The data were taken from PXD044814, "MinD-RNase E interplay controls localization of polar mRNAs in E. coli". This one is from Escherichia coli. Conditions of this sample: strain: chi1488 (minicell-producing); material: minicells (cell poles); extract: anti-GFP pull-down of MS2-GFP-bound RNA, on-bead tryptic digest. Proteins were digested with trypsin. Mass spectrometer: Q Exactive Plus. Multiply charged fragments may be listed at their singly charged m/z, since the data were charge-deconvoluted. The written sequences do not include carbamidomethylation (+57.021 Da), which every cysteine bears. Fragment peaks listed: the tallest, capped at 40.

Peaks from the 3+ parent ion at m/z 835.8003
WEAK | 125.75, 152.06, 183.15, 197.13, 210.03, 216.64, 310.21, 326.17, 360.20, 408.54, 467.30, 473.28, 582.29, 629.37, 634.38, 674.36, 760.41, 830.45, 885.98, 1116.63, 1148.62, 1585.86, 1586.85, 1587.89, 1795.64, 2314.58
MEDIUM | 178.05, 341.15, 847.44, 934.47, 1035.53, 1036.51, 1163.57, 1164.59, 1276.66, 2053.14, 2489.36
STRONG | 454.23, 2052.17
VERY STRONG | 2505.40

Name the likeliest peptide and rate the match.
LPDQPLAGKPVLIQTSSMGVIGGAR
ID confidence: very high

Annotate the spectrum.
183.15 a2 | 197.13 int. PV | 310.21 int. PVL | 326.17 b3 | 341.15 int. PDQ | 360.20 y4 | 454.23 b4 | 467.30 int. PLAGK | 473.28 y5 | 582.29 y12++ | 629.37 y7 | 760.41 y8 | 847.44 y9 | 885.98 y18++ | 934.47 y10 | 1035.53 y11 | 1116.63 b11 | 1163.57 y12 | 1276.66 y13 | 1585.86 y16 | 2052.17 y21

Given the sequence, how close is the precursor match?
A theoretical m/z of 835.8001 puts the error at +0.2 ppm.

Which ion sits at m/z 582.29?
Identity of m/z 582.29: y12++ - the last 12 residues (QTSSMGVIGGAR), charge 2+.

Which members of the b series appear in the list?
b3, b4 and b11.